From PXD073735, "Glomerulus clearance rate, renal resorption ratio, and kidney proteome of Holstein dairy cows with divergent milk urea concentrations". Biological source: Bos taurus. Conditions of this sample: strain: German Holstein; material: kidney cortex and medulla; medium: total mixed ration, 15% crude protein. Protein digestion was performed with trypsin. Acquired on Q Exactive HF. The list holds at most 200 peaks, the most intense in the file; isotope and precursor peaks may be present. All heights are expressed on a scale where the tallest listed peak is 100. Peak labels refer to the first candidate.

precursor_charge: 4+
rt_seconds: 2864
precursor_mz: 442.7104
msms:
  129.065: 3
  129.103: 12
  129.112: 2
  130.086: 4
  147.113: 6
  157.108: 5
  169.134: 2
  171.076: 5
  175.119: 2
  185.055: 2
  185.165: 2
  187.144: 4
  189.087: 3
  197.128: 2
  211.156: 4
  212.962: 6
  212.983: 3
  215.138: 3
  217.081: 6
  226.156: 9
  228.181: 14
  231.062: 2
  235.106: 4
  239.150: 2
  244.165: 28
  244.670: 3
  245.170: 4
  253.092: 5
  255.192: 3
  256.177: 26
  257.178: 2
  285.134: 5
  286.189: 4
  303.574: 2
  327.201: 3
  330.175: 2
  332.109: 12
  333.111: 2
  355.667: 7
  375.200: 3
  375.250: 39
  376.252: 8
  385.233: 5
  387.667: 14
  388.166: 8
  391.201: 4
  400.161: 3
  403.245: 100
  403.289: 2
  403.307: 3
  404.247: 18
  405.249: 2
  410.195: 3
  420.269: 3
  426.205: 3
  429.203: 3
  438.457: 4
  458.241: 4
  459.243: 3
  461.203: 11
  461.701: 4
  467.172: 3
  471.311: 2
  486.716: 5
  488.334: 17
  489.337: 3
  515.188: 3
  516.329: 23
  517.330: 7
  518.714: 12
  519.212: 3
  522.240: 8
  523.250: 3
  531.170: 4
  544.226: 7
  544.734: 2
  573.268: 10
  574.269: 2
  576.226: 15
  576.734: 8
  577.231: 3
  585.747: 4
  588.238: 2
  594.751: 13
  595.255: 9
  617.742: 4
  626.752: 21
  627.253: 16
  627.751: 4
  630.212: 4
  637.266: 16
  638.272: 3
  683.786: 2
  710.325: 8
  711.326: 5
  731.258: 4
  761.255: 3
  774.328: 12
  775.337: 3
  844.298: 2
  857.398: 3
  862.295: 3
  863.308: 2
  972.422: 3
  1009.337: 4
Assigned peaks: 147.113 y1+; 244.165 y2+; 391.201 y3+; 522.240 y4+; 637.266 y5+; 774.328 y6+; 387.667 y6++; 461.203 y7++; 518.714 y8++; 576.226 y9++; 626.752 y10++; 256.177 b2+; 403.245 b3+; 516.329 b4+; 129.103 y1-H2O+; 130.086 y1-NH3+; 226.156 y2-H2O+; 327.201 y3-CH4SO+; 458.241 y4-CH4SO+; 573.268 y5-CH4SO+; 710.325 y6-CH4SO+; 355.667 y6-CH4SO++; 857.398 y7-CH4SO+; 429.203 y7-CH4SO++; 972.422 y8-CH4SO+; 486.716 y8-CH4SO++; 544.226 y9-CH4SO++; 594.751 y10-CH4SO++; 617.742 y10-H2O++; 239.150 b2-NH3+; 385.233 b3-H2O+; 129.112 a1+; 228.181 a2+; 375.250 a3+; 488.334 a4+; 438.457 precursor-NH3++++; 187.144 IT-CO internal; 189.087 TD-CO internal; 197.128 IT-H2O internal; 215.138 IT internal; 217.081 TD internal; 231.062 DD internal; 253.092 HD internal; 285.134 FH internal; 332.109 TDD internal; 400.161 DFH internal; 515.188 DDFH internal; 531.170 HDMM(ox) internal; 245.170 y2+ isotope; 257.178 b2+ isotope; 333.111 TDD internal isotope; 376.252 a3+ isotope; 388.166 y6++ isotope; 404.247 b3+ isotope; 405.249 b3+ 2nd isotope; 459.243 y4-CH4SO+ isotope; 461.701 y7++ isotope; 489.337 a4+ isotope; 517.330 b4+ isotope; 519.212 y8++ isotope; 574.269 y5-CH4SO+ isotope; 576.734 y9++ isotope; 577.231 y9++ 2nd isotope; 595.255 y10-CH4SO++ isotope; 627.253 y10++ isotope; 627.751 y10++ 2nd isotope; 638.272 y5+ isotope; 711.326 y6-CH4SO+ isotope; 775.337 y6+ isotope
Candidate peptides:
#1 RVFITDDFHDMM(ox)PK	very likely, 85%
#2 RVFITDDFHDM(ox)MPK	long shot, 15%
Same sequence; the site is what is uncertain.
Modifications: oxidation on M12; Chemical formula: C78H118N20O23S2; Intensity explained: 86%; Backbone bonds with an ion: 12 of 13; From protein: Endoplasmin (HSP90B1, Q95M18); Protein positions: 415-428; Neutral mass: 1766.812 Da; Residues the ladder does not order: R1-V2